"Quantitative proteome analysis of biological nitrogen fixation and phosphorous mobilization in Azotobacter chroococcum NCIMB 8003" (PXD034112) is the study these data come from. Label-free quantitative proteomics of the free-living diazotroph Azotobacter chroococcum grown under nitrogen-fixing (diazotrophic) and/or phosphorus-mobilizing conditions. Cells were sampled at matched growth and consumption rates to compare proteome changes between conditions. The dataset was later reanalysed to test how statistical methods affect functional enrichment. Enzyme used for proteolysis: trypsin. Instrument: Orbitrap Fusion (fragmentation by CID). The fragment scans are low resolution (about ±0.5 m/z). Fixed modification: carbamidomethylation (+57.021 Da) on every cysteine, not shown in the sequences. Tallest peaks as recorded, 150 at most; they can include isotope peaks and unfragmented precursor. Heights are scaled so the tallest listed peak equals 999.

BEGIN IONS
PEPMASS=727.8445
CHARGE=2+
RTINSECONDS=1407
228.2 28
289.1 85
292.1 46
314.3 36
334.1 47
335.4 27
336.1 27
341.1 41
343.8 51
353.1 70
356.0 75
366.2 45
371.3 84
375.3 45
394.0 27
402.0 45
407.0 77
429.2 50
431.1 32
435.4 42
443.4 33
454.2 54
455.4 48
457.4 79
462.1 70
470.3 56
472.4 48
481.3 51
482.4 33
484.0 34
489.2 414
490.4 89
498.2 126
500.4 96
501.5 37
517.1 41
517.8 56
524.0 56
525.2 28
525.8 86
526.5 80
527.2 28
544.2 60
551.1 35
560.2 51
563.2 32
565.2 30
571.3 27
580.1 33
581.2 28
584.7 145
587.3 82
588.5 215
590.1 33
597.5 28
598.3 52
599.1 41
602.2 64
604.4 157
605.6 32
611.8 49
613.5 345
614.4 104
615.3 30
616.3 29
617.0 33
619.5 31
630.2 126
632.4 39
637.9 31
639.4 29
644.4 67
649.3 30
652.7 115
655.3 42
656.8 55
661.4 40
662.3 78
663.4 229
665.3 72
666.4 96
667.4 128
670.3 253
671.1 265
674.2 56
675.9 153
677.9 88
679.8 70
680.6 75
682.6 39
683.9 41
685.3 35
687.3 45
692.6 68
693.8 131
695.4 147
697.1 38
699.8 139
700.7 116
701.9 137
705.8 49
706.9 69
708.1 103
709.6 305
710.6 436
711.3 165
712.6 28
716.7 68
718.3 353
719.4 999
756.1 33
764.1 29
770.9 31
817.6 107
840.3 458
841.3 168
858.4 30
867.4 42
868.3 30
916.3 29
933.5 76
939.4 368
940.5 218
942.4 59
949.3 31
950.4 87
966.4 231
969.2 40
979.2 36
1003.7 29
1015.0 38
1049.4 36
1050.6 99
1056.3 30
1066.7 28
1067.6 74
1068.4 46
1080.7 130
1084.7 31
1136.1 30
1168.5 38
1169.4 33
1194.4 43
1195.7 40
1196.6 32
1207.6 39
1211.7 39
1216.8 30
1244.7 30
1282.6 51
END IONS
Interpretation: DNGTQVDHVNAER 99%
Modifications: none
Elemental formula: C57H91N21O24
Explained intensity: 24%
Cleavages seen: 7 of 12
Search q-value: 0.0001
Precursor neutral mass: 1453.674 Da
Ion assignments:
mz,ion
840.3,y7
489.2,y4
939.4,y8
613.5,y11^2
670.3,y12^2
966.4,b9
940.5,y8 iso1
841.3,y7 iso1
604.4,y11-18^2
584.7,y10^2
498.2,b5-18
490.4,y4 iso1
867.4,b8
1168.5,y10
1049.4,y9-18
1169.4,y10 iso1
868.3,b8 iso1